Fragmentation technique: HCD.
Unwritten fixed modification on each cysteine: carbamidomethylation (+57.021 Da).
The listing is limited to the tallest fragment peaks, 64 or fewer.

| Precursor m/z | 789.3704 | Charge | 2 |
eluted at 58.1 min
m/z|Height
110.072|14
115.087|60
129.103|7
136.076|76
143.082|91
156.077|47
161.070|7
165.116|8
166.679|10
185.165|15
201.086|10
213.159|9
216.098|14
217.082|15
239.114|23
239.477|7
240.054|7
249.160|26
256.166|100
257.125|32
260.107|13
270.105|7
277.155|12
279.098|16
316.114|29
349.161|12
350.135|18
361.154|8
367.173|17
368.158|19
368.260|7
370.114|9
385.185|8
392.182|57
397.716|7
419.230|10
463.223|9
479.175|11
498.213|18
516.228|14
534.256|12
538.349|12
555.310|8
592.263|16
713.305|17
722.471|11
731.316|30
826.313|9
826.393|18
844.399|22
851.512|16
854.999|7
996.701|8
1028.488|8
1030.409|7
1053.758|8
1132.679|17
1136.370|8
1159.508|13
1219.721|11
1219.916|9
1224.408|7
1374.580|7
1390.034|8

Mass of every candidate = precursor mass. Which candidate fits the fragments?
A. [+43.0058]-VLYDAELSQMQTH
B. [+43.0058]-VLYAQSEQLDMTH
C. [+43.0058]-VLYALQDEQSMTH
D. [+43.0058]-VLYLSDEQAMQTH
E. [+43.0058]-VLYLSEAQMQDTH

A, sequence [+43.0058]-VLYDAELSQMQTH. Count the b and y ions that match: 11 for A, 6 for B, 6 for C, 8 for D and 6 for E.

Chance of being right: 0.99
Annotated peaks: [(256.166, "b2"), (143.082, "b1"), (136.076, "imm. Y"), (115.087, "a1"), (392.182, "int. LYD"), (156.077, "y1"), (257.125, "y2"), (731.316, "y6"), (316.114, "int. DAE"), (249.160, "int. LY-28"), (239.114, "y2-18"), (844.399, "y7"), (368.158, "y3-17"), (826.393, "y7-18"), (498.213, "y4-18"), (350.135, "int. YDA"), (367.173, "y3-18"), (713.305, "y6-18"), (279.098, "int. YD"), (516.228, "y4"), (110.072, "imm. H"), (216.098, "int. SQ"), (1159.508, "y10"), (260.107, "int. QM"), (534.256, "b4"), (277.155, "int. LY"), (479.175, "int. YDAE"), (419.230, "b3"), (201.086, "int. AE"), (463.223, "int. LYDA"), (385.185, "y3"), (361.154, "int. MQT")]